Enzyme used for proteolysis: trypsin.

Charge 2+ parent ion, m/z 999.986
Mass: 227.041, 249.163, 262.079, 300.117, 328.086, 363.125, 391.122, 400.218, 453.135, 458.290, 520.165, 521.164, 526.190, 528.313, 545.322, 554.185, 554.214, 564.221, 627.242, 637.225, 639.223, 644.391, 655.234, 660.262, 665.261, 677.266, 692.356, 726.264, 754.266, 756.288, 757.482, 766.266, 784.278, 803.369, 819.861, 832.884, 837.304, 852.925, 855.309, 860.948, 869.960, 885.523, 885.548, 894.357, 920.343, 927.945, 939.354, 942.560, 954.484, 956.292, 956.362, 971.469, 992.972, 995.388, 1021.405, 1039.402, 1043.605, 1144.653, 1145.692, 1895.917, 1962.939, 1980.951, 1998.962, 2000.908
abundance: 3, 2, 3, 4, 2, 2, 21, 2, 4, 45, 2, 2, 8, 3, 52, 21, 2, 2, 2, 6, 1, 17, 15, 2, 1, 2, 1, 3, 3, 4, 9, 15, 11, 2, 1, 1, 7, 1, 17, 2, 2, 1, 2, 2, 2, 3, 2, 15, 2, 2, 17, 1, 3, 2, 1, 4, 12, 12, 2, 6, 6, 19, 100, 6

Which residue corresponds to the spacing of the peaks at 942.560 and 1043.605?
Difference 101.045, in line with threonine (T) (residue mass 101.048).

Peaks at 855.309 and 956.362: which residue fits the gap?
Gap 101.053: threonine (T), residue mass 101.048.

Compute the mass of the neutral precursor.
From (m/z − 1.00728) × 2 we get 1997.957 Da.

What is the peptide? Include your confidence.
TC(+57.02)EYTEATTGQLVSPITK
Estimated probability: 0.99
Other possibilities: n/a

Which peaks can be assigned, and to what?
b2 262.079, a3 363.125, b3 391.122, int(TGQL) 400.218, y4 458.290, a4 526.190, y5-NH3 528.313, y5 545.322, b4 554.185, a5 627.242, b5-H2O 637.225, y6 644.391, b5 655.234, y7 757.482, b6-H2O 766.266, b6 784.278, b7-H2O 837.304, b7 855.309, y16-NH3^2 860.948, y8 885.548, y9 942.560, b8 956.362, b9-H2O 1039.402, y10 1043.605, y11 1144.653, parent 1998.962

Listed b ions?
b2, b3, b4, b5, b6, b7 and b8.

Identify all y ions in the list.
y4, y5, y6, y7, y8, y9, y10 and y11.